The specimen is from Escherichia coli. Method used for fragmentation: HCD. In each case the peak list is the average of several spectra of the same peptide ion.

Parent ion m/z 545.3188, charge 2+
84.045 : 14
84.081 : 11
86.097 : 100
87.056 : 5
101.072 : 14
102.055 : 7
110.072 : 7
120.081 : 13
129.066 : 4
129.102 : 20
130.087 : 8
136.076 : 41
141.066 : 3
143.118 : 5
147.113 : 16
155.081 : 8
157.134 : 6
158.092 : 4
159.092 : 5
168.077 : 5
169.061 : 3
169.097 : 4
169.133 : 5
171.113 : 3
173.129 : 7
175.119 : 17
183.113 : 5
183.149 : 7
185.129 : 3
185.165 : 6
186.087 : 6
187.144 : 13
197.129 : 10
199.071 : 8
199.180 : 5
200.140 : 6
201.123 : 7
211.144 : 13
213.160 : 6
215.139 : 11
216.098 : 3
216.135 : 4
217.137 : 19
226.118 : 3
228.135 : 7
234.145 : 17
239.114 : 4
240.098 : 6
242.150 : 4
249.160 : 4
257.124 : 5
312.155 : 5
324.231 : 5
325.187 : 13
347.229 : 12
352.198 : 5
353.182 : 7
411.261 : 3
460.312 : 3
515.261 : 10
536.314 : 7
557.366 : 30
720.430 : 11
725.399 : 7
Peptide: QGALYPLLSK, 99%
Elemental formula: C51H84N12O14
Monoisotopic mass: 1088.6230 Da
Matched intensity: 68%
Bonds covered: 8 of 9
Protein: tRNA 5-methylaminomethyl-2-thiouridine biosynthesis bifunctional protein MnmC (mnmC, P77182)
Residues: 308-317
Species: Escherichia coli
Residues the ladder does not order: Q1-G2
Ions assigned:
- 86.10: imm. L/I
- 136.08: imm. Y
- 557.37: y5
- 129.10: y1-H2O
- 234.15: y2
- 147.11: y1
- 84.05: imm. Q-NH3
- 101.07: a1
- 211.14: int PL
- 347.23: y3
- 84.08: imm. K-NH3
- 720.43: y6
- 515.26: b5-H2O
- 130.09: y1-NH3
- 725.40: b7-H2O
- 353.18: b4-NH3
- 201.12: int LS
- 183.15: int PL-CO
- 173.13: int LS-CO
- 536.31: p-H2O++
- 240.10: b3-NH3
- 157.13: int AL-CO
- 186.09: b2
- 168.08: b2-H2O
- 257.12: b3
- 324.23: int PLL
- 352.20: b4-H2O
- 183.11: int LS-H2O
- 158.09: a2
- 216.14: y2-H2O
- 239.11: b3-H2O
- 129.07: int GA
- 242.15: int GAL
- 185.13: int AL
- 169.06: b2-NH3
- 460.31: y4
- 411.26: int PLLS